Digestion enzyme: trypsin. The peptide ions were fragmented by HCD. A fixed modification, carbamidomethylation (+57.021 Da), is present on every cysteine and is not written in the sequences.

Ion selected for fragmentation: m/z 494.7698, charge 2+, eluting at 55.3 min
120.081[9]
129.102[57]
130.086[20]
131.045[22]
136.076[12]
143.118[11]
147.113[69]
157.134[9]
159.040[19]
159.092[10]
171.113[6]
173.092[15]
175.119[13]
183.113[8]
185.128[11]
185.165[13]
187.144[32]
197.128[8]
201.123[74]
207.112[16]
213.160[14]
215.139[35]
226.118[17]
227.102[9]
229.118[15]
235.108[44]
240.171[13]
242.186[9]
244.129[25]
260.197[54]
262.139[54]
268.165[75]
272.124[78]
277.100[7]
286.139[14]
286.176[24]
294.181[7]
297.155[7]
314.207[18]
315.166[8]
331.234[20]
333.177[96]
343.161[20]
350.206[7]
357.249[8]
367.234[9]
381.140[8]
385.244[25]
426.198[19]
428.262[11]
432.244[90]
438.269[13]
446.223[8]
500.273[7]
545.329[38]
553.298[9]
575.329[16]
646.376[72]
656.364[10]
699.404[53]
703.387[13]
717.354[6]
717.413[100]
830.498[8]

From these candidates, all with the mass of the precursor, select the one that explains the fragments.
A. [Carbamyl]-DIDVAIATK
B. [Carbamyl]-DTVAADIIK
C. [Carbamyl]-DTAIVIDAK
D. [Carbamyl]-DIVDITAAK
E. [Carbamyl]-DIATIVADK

E - [Carbamyl]-DIATIVADK. Tally of matched b and y ions: 5 for A, 4 for B, 6 for C, 5 for D and 12 for E.

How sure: very strong
Ion assignments: 717.413 y7, 333.177 y3, 432.244 y4, 272.124 b2, 268.165 int IAT-H2O, 646.376 y6, 147.113 y1, 129.102 y1-H2O, 262.139 y2, 699.404 y7-H2O, 545.329 y5, 215.139 int TI, 187.144 int TI-CO, 244.129 a2, 385.244 int ATIV, 286.176 int IAT, 131.045 a1, 343.161 b3, 130.086 y1-NH3, 426.198 b4-H2O, 159.040 b1, 314.207 int TIV, 173.092 int AT, 213.160 int IV, 286.139 int VAD, 185.165 int IV-CO, 185.128 int IA, 143.118 int VA-CO, 656.364 b6, 157.134 int IA-CO, 315.166 a3, 197.128 int TI-H2O, 830.498 y8, 350.206 y7-H2O(2+), 171.113 int VA